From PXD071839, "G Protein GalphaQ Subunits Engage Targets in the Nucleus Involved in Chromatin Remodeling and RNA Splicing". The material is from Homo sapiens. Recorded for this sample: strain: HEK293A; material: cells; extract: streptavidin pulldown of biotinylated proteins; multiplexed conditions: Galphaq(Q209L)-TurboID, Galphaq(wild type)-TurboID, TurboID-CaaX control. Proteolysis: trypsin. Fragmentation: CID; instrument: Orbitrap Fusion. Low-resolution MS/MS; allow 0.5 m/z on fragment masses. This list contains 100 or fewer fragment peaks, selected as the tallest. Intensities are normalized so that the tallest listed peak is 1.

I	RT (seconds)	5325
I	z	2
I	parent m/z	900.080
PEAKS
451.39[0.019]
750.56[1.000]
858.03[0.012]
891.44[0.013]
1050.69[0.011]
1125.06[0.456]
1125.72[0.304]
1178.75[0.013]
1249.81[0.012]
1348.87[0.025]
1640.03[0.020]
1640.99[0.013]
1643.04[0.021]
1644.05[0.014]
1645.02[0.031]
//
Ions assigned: y1+ at 451.39, b4+ at 1050.69, b5+ at 1178.75, b6+ at 1249.81, b7+ at 1348.87
Leading candidate: [TMTpro]-K[TMTpro]EALQAVK[TMTpro], fairly high
Molecular formula: C63[13C]21H146N14[15N]6O21
Calculated mass: 1798.1498 Da
Share of listed intensity explained: 4%
Cleavages seen: 4 of 7
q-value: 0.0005
Protein match: Ankyrin repeat and LEM domain-containing protein 2 (ANKLE2, Q86XL3)
Protein positions: 223-230
Species: Homo sapiens
Measured neutral mass: 1798.145 Da
Order not fixed by the main ion series: K1-L4